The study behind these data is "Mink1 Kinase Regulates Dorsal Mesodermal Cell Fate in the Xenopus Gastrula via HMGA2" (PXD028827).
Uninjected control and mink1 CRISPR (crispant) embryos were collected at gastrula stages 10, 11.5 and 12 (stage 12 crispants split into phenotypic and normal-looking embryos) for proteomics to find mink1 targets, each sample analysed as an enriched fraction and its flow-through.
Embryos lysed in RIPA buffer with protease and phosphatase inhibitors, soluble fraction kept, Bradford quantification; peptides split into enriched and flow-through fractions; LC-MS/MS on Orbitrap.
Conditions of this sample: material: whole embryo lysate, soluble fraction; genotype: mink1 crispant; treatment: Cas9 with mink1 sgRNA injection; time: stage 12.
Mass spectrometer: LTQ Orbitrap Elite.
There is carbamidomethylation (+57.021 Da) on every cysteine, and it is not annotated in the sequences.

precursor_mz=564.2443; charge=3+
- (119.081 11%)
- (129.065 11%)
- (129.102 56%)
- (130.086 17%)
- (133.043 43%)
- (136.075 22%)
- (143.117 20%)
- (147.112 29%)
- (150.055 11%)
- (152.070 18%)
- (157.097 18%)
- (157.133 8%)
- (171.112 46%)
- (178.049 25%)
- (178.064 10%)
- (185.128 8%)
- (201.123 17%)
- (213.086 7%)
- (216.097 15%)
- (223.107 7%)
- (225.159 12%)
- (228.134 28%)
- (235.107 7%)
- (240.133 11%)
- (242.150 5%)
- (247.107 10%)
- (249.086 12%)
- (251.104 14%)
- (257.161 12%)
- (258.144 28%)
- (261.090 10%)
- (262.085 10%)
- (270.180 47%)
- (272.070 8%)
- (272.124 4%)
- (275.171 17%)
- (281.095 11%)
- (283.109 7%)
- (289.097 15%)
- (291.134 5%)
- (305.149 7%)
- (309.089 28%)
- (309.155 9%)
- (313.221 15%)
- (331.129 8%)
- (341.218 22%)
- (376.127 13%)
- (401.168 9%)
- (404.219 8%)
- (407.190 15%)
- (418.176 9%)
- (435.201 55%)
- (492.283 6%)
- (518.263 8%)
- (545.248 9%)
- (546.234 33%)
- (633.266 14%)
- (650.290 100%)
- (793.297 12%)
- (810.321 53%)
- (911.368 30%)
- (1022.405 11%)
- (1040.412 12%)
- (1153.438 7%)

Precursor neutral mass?
By the relation M = (m/z − 1.00728) × 3, M is 1689.711 Da.

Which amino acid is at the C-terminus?
Lysine, K.

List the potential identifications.
IGVAYM(ox)ETCSQCQK
Posterior probability: 99%
Other contenders: -

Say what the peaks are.
129.102	y1-H2O
130.086	y1-NH3
133.043	C(cam) immonium
136.075	Y immonium
143.117	a2
147.112	y1
157.097	int. GV
171.112	b2
216.097	int. SQ
228.134	int. GVA
235.107	int. AY
257.161	y2-H2O
258.144	y2-NH3
262.085	int. TC
270.180	b3
275.171	y2
289.097	int. QC
313.221	a4
341.218	b4
376.127	int. CSQ
418.176	y3-NH3
435.201	y3
545.248	y4-H2O
546.234	y4-NH3
633.266	y5-NH3
650.290	y5
793.297	y6-NH3
810.321	y6
911.368	y7
1022.405	y8-H2O
1040.412	y8

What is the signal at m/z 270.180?
mz=270.180; ion=b3; description=the first 3 residues (IGV), charge 1+

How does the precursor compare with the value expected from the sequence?
Taking 564.2460 as the calculated m/z, the error equals -2.9 ppm.